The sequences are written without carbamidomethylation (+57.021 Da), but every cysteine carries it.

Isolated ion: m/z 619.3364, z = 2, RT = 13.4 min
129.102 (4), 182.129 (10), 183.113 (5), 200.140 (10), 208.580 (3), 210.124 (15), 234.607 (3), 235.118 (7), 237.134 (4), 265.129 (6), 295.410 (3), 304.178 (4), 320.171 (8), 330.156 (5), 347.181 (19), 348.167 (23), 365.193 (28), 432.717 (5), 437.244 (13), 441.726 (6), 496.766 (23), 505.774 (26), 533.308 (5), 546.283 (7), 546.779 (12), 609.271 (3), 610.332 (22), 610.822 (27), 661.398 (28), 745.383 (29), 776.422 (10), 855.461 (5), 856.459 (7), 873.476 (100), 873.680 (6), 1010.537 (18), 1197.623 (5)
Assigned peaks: [(661.398, "y6"), (776.422, "y7"), (873.476, "y8"), (437.244, "y8 2+"), (1010.537, "y9"), (505.774, "y9 2+"), (365.193, "b3"), (546.283, "b10 2+"), (129.102, "y1-H2O"), (855.461, "y8-H2O"), (856.459, "y8-NH3"), (496.766, "y9-H2O 2+"), (210.124, "b2-H2O"), (347.181, "b3-H2O"), (348.167, "b3-NH3"), (200.140, "a2"), (610.332, "prec-H2O 2+"), (610.822, "prec-NH3 2+"), (235.118, "internal HP"), (237.134, "internal VH")]
Best hit: QVHPDTGISRK
Estimated confidence: firm
Formula: C52H88N18O17
Error: +0.6 ppm
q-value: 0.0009
Stretches of unproven order: Q1-V2, T6-R10

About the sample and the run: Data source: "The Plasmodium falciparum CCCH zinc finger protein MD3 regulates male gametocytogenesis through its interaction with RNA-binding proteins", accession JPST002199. Experimental condition: organism: Plasmodium falciparum. The protease used was trypsin. How were the ions fragmented? By HCD.